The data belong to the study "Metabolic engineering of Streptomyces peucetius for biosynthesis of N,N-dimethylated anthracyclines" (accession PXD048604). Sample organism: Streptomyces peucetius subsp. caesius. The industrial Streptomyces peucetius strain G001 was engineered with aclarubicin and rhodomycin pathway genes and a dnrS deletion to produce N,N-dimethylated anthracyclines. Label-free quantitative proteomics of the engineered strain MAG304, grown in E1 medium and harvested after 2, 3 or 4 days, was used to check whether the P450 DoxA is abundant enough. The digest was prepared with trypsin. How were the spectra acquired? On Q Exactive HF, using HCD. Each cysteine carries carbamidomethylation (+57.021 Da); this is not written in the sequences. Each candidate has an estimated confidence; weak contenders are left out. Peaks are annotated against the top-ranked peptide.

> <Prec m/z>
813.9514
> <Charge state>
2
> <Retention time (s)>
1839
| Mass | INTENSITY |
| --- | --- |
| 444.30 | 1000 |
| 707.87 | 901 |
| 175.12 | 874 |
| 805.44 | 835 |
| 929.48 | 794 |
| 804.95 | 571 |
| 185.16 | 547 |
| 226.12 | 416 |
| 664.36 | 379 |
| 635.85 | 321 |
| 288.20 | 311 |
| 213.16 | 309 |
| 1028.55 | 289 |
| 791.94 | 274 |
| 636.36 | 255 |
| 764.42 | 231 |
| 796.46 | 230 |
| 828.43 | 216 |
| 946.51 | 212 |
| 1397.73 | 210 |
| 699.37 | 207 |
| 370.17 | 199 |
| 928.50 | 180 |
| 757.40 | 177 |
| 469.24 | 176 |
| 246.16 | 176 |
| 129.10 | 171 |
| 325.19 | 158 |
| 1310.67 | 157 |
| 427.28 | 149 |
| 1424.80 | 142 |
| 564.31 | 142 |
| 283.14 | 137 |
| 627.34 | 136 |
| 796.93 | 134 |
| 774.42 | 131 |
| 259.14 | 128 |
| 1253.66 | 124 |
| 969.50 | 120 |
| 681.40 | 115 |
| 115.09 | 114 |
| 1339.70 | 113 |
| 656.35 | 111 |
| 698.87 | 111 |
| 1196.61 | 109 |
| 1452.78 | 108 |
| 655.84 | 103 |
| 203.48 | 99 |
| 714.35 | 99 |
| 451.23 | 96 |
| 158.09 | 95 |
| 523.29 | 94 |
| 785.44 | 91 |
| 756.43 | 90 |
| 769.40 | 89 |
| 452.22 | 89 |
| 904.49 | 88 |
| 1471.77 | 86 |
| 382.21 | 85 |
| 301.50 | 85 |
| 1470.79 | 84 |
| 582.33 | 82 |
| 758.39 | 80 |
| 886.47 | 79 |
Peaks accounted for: 158.09 y1-NH3, 175.12 y1, 185.16 a2, 213.16 b2, 226.12 int(PQ), 283.14 int(GPQ), 288.20 y2, 325.19 int(PQV), 370.17 int(SGPQ), 382.21 int(GPQV), 427.28 y3-NH3, 444.30 y3, 523.29 y9 2+, 564.31 b6-H2O, 582.33 b6, 627.34 y11-NH3 2+, 635.85 y11 2+, 655.84 y12-NH3 2+, 656.35 y5-NH3, 664.36 y12 2+, 681.40 b7, 698.87 y13-H2O 2+, 699.37 y13-NH3 2+, 707.87 y13 2+, 757.40 y6-NH3, 764.42 y14 2+, 774.42 y6, 804.95 precursor-H2O 2+, 805.44 precursor-NH3 2+, 828.43 y7-NH3, 928.50 y8-H2O, 929.48 y8-NH3, 946.51 y8, 1028.55 y9-NH3, 1253.66 y11-NH3, 1310.67 y12-NH3, 1339.70 b13, 1397.73 y13-NH3, 1452.78 b14
Proposed sequence: VLSGPQVTATNDRLR (prob. 0.99)
Modifications: none
Calculated mass: 1625.8849 Da
Mass error: +2.0 ppm
Matched intensity: 78%
Cleavages seen: 10 of 14
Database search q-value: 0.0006
Neutral mass: 1625.888 Da
Order not fixed by the main ion series: P5-Q6, T8-A9, T10-D12